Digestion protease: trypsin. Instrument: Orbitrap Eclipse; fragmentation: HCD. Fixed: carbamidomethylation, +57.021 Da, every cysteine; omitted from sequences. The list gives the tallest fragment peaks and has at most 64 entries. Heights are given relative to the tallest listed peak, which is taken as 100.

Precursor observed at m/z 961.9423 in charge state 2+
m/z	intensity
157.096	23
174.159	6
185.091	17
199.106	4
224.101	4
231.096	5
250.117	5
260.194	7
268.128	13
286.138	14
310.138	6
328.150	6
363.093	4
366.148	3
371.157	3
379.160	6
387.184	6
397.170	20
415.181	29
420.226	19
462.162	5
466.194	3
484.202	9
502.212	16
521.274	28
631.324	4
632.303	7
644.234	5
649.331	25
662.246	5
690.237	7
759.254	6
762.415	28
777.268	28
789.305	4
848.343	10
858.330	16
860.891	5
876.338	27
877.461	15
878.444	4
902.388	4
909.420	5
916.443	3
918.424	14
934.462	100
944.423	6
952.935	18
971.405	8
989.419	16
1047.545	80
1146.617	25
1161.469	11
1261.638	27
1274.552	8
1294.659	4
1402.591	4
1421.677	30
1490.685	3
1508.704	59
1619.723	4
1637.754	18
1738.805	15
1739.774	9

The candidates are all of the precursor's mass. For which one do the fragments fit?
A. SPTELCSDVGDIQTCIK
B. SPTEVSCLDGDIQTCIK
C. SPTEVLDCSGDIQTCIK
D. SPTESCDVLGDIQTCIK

Pick D, SPTESCDVLGDIQTCIK. Matches (b and y ions) = 18 for A, 18 for B, 19 for C and 25 for D.

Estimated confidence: 0.99
Peak assignments:
a2	157.10
b2	185.09
PT internal	199.11
TE internal	231.10
y2	260.19
b3-H2O	268.13
b3	286.14
PTE-H2O internal	310.14
PTE internal	328.15
SCD internal	363.09
a4	387.18
b4-H2O	397.17
b4	415.18
y3	420.23
SCDV internal	462.16
b5-H2O	484.20
b5	502.21
y4	521.27
y11^2+	631.32
y5-NH3	632.30
b6-H2O	644.23
y5	649.33
b6	662.25
PTESCD internal	690.24
b7-H2O	759.25
y6	762.42
b7	777.27
a8	848.34
b8-H2O	858.33
y15-H2O^2+	860.89
b8	876.34
y16-H2O^2+	909.42
y8-H2O	916.44
y16^2+	918.42
y8	934.46
precursor-H2O^2+	952.94
b9-H2O	971.41
b9	989.42
y9	1047.55
y10	1146.62
b11	1161.47
y11	1261.64
b12	1274.55
y12	1421.68
y13-H2O	1490.69
y13	1508.70
y14-H2O	1619.72
y14	1637.75
y15	1738.81